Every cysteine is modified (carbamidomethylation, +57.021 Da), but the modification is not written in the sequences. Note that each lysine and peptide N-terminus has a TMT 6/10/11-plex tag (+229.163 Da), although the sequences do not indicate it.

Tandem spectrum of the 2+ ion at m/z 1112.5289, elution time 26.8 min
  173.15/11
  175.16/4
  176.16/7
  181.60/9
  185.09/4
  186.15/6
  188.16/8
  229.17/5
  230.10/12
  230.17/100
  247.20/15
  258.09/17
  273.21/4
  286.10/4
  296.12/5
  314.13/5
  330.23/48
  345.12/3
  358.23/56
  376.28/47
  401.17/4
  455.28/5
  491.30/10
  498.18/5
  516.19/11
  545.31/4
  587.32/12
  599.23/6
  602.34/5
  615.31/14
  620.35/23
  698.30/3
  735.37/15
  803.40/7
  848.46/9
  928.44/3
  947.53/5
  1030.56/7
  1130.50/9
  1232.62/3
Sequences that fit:
  QPCPSESDM[Oxidation]VIDEDK (99%)
Elemental formula: C86[13C]8H152N20[15N]2O35S2
Calculated mass: 2223.0441 Da
Precursor error: -0.4 ppm
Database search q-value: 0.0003
From protein: PC4 and SFRS1-interacting protein (Psip1, Q812D1)
Residues: 201-215
Species: Rattus norvegicus
Observed mass: 2223.043 Da
Annotated peaks: 376.28 -> y1; 491.30 -> y2; 620.35 -> y3; 735.37 -> y4; 848.46 -> y5; 947.53 -> y6; 358.23 -> b1; 455.28 -> b2; 615.31 -> b3; 928.44 -> b6; 1130.50 -> b8; 602.34 -> y3-H2O; 1030.56 -> y7-CH4SO; 1232.62 -> y9-CH4SO; 330.23 -> a1; 587.32 -> a3; 185.09 -> int(PS); 230.10 -> int(PC-CO); 258.09 -> int(PC); 296.12 -> int(PSE-H2O); 314.13 -> int(PSE); 345.12 -> int(CPS); 401.17 -> int(PSES); 516.19 -> int(PSESD); 230.17 -> tag ion

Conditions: The specimen is from Rattus norvegicus. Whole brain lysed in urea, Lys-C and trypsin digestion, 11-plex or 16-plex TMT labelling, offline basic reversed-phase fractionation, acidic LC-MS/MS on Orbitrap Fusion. Sample conditions: material: whole brain. Proteins were subjected to digestion with trypsin. The mass spectrometer used was Orbitrap Fusion, with HCD as the fragmentation method.